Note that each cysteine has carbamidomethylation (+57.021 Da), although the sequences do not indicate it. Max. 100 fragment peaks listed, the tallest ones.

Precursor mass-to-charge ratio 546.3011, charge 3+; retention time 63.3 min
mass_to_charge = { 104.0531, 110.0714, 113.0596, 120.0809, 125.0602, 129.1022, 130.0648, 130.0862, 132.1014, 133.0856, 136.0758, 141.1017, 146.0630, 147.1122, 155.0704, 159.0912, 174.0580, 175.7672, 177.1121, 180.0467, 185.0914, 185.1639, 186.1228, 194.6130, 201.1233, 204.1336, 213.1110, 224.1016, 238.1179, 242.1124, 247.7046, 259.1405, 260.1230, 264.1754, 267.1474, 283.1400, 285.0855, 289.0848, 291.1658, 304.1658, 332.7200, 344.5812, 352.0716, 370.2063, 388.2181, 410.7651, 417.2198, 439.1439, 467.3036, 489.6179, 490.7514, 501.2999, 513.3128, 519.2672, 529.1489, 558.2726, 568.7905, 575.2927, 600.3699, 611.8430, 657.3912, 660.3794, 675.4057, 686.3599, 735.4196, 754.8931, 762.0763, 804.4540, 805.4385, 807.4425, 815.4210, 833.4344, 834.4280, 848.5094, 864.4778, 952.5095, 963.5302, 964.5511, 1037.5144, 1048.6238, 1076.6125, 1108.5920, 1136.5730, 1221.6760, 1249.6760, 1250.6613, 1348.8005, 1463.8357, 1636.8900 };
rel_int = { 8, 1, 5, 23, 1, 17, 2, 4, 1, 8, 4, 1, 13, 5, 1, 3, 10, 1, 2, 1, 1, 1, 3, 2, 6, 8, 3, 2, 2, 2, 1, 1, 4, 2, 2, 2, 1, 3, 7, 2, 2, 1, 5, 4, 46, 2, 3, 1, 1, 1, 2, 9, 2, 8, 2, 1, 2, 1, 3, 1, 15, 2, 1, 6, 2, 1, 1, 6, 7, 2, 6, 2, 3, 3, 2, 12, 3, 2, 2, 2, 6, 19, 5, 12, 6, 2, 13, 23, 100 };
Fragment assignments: 1636.8900: parent, 388.2181: y4, 120.0809: immonium F, 1463.8357: y13, 1108.5920: a9, 129.1022: y1-18, 657.3912: y7, 146.0630: a1, 1348.8005: y12, 1221.6760: a10, 174.0580: b1, 501.2999: y5, 204.1336: y2, 104.0531: immonium M, 519.2672: b8^2, 291.1658: y3, 805.4385: a6, 1249.6760: b10, 804.4540: y8, 815.4210: b6-18, 686.3599: b5, 147.1122: y1, 1136.5730: b9, 130.0862: y1-17, 370.2063: y4-18, 289.0848: b2, 186.1228: y2-18, 417.2198: b6^2, 600.3699: y6, 490.7514: b7^2, 304.1658: internal FGV, 242.1124: internal PSG, 1037.5144: b8, 224.1016: internal PSG-18, 833.4344: b6, 194.6130: y4^2, 568.7905: b9^2, 513.3128: internal DIRK, 558.2726: b4, 185.0914: internal PS
Suggested sequence: (+42.01)-MDIRKFFGVIPSGK
Assignment confidence: 99%
Chemical formula: C76H121N19O19S | Theoretical neutral mass: 1635.8807 Da | Mass error: +0.5 ppm | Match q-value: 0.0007 | Source protein: Replication factor C subunit 1 (RFC1, P35251) | Location: 1-14

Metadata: Species in the dataset: Homo sapiens and Mus musculus. No protease step here; the peptides were measured undigested. Data acquired on Q Exactive.